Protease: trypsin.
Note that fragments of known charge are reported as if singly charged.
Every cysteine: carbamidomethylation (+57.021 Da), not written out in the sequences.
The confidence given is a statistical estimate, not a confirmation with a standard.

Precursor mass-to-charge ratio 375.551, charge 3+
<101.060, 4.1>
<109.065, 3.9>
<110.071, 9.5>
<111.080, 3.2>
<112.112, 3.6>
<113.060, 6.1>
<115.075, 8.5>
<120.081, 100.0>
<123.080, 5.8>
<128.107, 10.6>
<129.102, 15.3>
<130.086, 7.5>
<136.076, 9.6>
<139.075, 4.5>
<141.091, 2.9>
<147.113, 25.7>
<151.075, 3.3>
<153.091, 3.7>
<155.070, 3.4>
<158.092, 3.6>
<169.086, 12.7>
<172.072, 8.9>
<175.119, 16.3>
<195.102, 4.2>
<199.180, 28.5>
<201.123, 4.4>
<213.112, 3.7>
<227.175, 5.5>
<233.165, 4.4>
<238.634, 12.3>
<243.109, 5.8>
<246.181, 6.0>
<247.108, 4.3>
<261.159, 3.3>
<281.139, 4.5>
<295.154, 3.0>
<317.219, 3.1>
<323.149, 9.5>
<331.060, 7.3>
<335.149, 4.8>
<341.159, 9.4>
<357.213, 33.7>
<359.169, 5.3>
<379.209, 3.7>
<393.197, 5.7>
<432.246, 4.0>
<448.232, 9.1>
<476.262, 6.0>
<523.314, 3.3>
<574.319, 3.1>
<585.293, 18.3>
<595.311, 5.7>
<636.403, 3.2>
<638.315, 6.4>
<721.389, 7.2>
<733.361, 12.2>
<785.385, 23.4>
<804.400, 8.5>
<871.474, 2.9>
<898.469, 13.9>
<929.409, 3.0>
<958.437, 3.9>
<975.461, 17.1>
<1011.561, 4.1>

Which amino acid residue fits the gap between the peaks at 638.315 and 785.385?
Delta = 147.070; match: phenylalanine (F) (residue mass 147.068).

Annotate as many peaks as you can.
{"imm F": 120.081, "y1-H2O+": 129.102, "y1-NH3+": 130.086, "y1+": 147.113, "a2+": 199.180, "b2+": 227.175, "y6++": 393.197, "y5-CH4SO+": 574.319, "y5+": 638.315, "y6-CH4SO+": 721.389, "y6+": 785.385, "y7+": 898.469, "y8+": 1011.561}

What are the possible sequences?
{"ILIFM(+15.99)DTKK": 0.99}

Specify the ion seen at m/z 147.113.
m/z 147.113 corresponds to y1+, i.e. the last residue (K), charge 1+.